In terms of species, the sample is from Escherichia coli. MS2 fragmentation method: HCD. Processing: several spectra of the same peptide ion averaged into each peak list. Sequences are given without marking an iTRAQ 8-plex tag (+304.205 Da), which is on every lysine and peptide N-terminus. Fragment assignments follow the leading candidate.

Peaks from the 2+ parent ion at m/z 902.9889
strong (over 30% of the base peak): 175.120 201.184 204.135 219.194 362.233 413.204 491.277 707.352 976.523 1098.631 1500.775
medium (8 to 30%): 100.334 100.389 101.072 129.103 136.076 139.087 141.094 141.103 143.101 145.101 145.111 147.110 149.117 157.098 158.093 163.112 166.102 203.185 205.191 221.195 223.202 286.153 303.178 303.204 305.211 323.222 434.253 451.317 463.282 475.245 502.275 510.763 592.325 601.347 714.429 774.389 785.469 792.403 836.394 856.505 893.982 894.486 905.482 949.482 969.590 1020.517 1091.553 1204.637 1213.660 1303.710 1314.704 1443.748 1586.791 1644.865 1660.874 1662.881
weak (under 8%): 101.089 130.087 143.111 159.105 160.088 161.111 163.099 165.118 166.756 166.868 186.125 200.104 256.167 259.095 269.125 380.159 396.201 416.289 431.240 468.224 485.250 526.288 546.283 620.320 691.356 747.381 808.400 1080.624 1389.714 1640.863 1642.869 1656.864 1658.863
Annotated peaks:
y1 +R: 175.120
y2 +Q: 303.178
y3 +Q: 431.240
y4 +A: 502.275
y5 +V: 601.347
y6 +L: 714.429
y7 +A: 785.469
y8 +A: 856.505
y9 +L: 969.590
y10 +E: 1098.631
y11 +D: 1213.660
y12 +T: 1314.704
y13 +E: 1443.748
b1 +G: 362.233
b2 +E: 491.277
b3 +T: 592.325
b4 +D: 707.352
b5 +E: 836.394
b6 +L: 949.482
b7 +A: 1020.517
b8 +A: 1091.553
b9 +L: 1204.637
b10 +V: 1303.710
y1-17: 158.093
y2-17: 286.153
y4-17: 485.250
y10-18: 1080.624
a2: 463.282
a5: 808.400
p-18^2: 893.982
p-17^2: 894.486
internal LAA: 256.167
Imm-Q: 101.072
cleaved tag: 305.211
Hits:
1) GETDELAALVAQQR | high
Modified residues: only the fixed ones; Intensity explained: 38%; Bonds covered: 13 of 13; Source protein: Periplasmic chaperone PpiD (ppiD, P0ADY1); Residues whose order the peaks leave open: none